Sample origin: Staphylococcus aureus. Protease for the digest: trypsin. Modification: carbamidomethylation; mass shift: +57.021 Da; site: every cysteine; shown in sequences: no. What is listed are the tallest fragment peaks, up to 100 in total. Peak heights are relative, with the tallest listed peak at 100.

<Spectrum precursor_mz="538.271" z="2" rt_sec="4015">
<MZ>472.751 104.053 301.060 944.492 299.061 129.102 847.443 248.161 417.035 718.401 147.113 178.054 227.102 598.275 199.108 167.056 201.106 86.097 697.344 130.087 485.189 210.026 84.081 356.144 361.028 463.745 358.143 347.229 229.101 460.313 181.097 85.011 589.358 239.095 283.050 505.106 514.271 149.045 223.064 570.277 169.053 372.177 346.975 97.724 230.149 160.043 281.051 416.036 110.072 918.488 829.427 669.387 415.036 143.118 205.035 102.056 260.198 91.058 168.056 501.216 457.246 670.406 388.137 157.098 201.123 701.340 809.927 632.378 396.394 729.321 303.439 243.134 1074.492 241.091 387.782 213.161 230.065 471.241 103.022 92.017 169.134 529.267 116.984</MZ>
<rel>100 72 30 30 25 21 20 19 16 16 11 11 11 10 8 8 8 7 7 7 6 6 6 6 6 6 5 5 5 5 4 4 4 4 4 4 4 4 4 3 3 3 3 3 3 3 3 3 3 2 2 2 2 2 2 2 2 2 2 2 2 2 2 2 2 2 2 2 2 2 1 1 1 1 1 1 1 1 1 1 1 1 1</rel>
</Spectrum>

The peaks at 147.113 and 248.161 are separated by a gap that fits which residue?
The gap amounts to 101.048; the matching residue is threonine (T) at residue mass 101.048.

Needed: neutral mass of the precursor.
(m/z − 1.00728) × 2 = 1074.527 Da.

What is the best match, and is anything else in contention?
  MPEEELVTK, probability 0.99

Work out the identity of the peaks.
84.081: imm. K-NH3; 86.097: imm. L/I; 102.056: imm. E; 104.053: imm. M; 129.102: y(1)-H2O; 130.087: y(1)-NH3; 147.113: y(1); 199.108: internal PE-CO; 201.106: a(2); 201.123: internal VT; 213.161: internal LV; 227.102: internal PE; 229.101: b(2); 230.149: y(2)-H2O; 243.134: internal EL; 248.161: y(2); 347.229: y(3); 356.144: internal PEE; 358.143: b(3); 372.177: internal EEL; 388.137: internal EEE; 460.313: y(4); 463.745: y(8)-H2O 2+; 472.751: y(8) 2+; 485.189: internal PEEE; 501.216: internal EEEL; 529.267: precursor-H2O 2+; 589.358: y(5); 598.275: internal PEEEL; 697.344: internal PEEELV; 718.401: y(6); 829.427: y(7)-H2O; 847.443: y(7); 944.492: y(8)

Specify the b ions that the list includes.
b2 and b3.